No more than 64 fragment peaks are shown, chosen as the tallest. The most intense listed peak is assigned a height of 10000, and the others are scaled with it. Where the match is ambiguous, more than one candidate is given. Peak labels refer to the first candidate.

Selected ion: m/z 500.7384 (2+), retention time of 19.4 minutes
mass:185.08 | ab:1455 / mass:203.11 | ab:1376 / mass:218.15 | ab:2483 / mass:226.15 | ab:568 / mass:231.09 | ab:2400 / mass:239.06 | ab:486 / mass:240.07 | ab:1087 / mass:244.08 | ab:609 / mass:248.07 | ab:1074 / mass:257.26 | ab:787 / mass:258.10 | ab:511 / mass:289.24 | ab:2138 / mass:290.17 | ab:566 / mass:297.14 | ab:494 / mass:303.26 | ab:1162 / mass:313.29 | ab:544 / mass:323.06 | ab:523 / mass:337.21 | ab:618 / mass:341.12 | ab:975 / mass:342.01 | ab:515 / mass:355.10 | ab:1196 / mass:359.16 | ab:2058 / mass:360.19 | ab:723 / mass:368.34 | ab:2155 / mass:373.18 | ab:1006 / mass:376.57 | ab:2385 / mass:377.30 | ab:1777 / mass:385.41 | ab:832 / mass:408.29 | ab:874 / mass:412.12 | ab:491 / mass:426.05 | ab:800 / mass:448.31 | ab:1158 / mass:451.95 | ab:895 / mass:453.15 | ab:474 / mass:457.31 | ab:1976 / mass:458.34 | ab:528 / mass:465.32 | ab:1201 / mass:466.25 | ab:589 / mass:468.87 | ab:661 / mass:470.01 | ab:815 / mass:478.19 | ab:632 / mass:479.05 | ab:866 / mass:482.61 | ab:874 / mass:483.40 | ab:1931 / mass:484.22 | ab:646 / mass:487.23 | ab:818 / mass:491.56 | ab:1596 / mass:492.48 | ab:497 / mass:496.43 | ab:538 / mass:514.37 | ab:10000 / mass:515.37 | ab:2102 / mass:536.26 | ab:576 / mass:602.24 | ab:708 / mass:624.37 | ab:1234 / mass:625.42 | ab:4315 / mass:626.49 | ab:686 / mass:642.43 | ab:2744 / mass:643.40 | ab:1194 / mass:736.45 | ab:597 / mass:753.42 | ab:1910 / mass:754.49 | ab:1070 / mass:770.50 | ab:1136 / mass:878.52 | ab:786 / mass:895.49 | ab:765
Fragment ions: 218.15 y2, 289.24 y3, 457.31 y5, 514.37 y6, 642.43 y7, 770.50 y8, 231.09 b2, 359.16 b3, 487.23 b4, 625.42 y7-17, 753.42 y8-17, 341.12 b3-18, 203.11 a2, 458.34 y5 M+1, 515.37 y6 M+1, 626.49 y7-17 M+1, 643.40 y7 M+1, 754.49 y8-17 M+1
Leading candidate: DDQQGPAAAK (high)
Modified residues: none | Molecular formula: C40H65N13O17 | Calculated mass: 999.4621 Da | Explained intensity: 49% | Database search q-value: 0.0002 | Neutral mass: 999.462 Da

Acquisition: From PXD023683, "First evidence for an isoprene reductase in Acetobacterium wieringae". Sample conditions: organism: enrichment culture (Acetobacterium wieringae and Comamonas sp.); material: cells; medium: H2/bicarbonate minimal medium; treatment: no isoprene; time: 10 days. Proteolysis: trypsin. Fragmentation was carried out by HCD, with Orbitrap Fusion Lumos as the instrument. Fragment masses are of low resolution, good to about 0.5 m/z.